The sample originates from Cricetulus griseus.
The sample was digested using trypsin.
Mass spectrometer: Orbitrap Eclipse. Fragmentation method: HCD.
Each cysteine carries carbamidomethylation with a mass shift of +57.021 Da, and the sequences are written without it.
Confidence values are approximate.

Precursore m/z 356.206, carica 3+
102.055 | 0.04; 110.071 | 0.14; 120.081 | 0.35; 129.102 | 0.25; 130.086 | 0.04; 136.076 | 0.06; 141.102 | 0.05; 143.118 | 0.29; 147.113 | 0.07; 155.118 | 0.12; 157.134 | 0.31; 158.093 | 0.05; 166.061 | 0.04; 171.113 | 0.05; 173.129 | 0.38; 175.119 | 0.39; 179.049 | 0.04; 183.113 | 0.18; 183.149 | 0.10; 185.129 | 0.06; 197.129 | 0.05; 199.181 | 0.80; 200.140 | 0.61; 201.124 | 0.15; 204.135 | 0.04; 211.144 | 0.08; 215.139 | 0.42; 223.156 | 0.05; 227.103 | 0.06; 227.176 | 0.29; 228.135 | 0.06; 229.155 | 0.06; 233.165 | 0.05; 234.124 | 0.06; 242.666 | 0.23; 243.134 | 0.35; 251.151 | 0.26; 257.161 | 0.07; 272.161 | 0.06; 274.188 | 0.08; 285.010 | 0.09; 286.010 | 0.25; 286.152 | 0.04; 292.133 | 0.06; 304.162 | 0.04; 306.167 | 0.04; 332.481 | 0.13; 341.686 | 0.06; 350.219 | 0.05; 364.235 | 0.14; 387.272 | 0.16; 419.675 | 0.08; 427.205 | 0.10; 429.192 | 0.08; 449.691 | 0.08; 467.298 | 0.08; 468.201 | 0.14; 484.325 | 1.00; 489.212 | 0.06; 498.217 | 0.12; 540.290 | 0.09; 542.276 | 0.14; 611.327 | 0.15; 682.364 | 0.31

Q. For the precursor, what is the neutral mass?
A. 1065.596 Da [(m/z − 1.00728) × 3].

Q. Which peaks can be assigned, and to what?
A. 110.071 [Imm-H]; 157.134 [a2]; 158.093 [y1-NH3]; 175.119 [y1]; 185.129 [b2]; 272.161 [b3]; 306.167 [y5 2+]; 341.686 [y6 2+]; 427.205 [y3]; 540.290 [y4]; 611.327 [y5]; 682.364 [y6]

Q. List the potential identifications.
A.
1. AISLAALHDR - 99%